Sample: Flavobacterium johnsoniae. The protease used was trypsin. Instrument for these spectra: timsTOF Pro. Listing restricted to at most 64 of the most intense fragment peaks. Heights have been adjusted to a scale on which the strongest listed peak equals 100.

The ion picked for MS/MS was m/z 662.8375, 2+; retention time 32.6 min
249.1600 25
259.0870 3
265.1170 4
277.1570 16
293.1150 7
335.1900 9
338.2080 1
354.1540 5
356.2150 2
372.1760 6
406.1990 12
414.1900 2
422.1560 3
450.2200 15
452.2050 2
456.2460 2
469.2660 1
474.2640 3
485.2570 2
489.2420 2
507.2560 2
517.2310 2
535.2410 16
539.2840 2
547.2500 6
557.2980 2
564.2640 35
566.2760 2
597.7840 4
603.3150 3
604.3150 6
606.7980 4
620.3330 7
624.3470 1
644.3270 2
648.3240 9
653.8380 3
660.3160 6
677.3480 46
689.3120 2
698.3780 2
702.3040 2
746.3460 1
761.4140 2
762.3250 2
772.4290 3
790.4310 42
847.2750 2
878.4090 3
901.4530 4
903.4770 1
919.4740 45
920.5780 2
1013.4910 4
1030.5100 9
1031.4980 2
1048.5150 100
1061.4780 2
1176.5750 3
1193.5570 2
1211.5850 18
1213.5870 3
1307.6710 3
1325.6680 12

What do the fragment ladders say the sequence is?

The neutral mass calculated from the precursor m/z 662.8375 and charge 2+ is 1323.660 Da.

y ions: C-terminus first, starting mass water plus a proton (19.018):
y(n) 335.1900: +316.1722 = a gap that this step does not resolve
y(n) 450.2200: +115.0300 = D
y(n) 564.2640: +114.0440 = N
y(n) 677.3480: +113.0840 = L/I
y(n) 790.4310: +113.0830 = L/I
y(n) 919.4740: +129.0430 = E
y(n) 1048.5150: +129.0410 = E
y(n) 1211.5850: +163.0700 = Y
Last y -> MH+ (whole peptide): 113.08 = L/I

b series, read from the N-terminus, beginning at a proton (1.007):
b2 277.1570: +276.1497 = possibly L/I + Y
b3 406.1990: +129.0420 = E
b4 535.2410: +129.0420 = E
b5 648.3240: +113.0830 = L/I
b6 761.4140: +113.0900 = L/I

These steps get as far as LYEELLND{316.1722}, leaving the gaps open. L is written for L/I.

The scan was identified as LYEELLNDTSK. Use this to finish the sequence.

316.1722 = TSK (calculated 316.175)
The whole peptide comes to 1323.656 Da, against 1323.660 measured.

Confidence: 99%
Annotation:
a2	249.1600
int YE-CO	265.1170
b2	277.1570
int YE	293.1150
y3	335.1900
int EEL	372.1760
b3	406.1990
int YEE	422.1560
y4	450.2200
int LLND	456.2460
b4-H2O	517.2310
b4	535.2410
y5	564.2640
y10-NH3^2	597.7840
a5	620.3330
b5	648.3240
precursor-H2O^2	653.8380
y6-NH3	660.3160
y6	677.3480
b6	761.4140
y7-H2O	772.4290
y7	790.4310
y8-H2O	901.4530
y8	919.4740
y9-H2O	1030.5100
y9-NH3	1031.4980
y9	1048.5150
y10-H2O	1193.5570
y10	1211.5850